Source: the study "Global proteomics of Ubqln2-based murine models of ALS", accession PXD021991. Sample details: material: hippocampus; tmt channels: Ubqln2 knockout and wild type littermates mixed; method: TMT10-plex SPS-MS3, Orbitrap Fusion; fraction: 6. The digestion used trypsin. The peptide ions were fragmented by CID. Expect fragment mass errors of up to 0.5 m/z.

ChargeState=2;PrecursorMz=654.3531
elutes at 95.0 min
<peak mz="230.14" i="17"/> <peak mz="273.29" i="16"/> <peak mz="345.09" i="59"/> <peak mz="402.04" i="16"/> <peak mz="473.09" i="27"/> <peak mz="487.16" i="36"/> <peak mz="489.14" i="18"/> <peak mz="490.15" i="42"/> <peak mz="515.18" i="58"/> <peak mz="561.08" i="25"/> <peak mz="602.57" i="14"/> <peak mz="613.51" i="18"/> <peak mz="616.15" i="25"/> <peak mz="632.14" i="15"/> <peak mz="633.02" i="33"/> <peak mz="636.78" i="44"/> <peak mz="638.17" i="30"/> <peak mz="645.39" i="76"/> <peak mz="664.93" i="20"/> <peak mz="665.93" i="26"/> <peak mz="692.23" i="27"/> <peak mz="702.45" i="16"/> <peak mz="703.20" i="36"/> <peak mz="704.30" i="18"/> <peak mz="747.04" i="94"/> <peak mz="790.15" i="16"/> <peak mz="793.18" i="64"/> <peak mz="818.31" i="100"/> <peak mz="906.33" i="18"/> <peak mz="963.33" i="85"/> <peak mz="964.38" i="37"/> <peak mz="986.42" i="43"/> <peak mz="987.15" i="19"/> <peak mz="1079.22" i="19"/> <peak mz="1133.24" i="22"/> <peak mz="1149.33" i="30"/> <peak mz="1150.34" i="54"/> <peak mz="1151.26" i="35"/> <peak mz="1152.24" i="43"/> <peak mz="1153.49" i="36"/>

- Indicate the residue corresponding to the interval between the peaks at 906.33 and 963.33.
  Gap: 57.00 | Match: glycine (G) | Residue mass: 57.02

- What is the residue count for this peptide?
  10 residues.

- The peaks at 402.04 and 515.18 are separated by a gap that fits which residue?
  The peaks are 113.14 apart, matching leucine or isoleucine (L/I) with residue mass 113.08.

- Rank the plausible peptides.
    [+229.1629]-DGITMAPAFR: very high, 99%

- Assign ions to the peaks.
  y4 at 490.15 | y5 at 561.08 | y6 at 692.23 | y7 at 793.18 | y8 at 906.33 | y9 at 963.33 | b1 at 345.09 | b2 at 402.04 | b3 at 515.18 | b4 at 616.15 | b6 at 818.31 | b8 at 986.42 | a3 at 487.16 | y4-NH3 or y9-H2O++ at 473.09 | precursor-H2O++ at 645.39 | y9 M+1 at 964.38

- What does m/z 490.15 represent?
  That's y4 at m/z 490.15, in other words the last 4 residues (PAFR), charge 1+.